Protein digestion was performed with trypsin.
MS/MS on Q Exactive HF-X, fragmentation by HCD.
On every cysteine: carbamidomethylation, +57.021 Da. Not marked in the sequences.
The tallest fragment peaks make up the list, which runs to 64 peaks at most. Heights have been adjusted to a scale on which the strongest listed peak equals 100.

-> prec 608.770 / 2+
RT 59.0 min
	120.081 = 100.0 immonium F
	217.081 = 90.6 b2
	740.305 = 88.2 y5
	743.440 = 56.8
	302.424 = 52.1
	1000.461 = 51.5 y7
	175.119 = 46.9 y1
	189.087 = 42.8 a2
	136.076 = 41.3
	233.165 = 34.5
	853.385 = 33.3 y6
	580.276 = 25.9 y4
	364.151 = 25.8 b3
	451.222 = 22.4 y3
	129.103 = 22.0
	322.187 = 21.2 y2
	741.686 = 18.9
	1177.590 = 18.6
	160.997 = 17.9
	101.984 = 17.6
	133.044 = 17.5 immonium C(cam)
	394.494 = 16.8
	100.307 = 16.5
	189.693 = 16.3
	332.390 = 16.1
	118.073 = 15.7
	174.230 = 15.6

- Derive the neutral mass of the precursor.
  Mass (neutral) 1215.525 Da, computed as (m/z − 1.00728) × 2.

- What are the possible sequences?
  - SEFLCEEFR [99%]

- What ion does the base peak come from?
  Ion: immonium F. m/z: 120.081. Corresponds to the immonium ion of phenylalanine.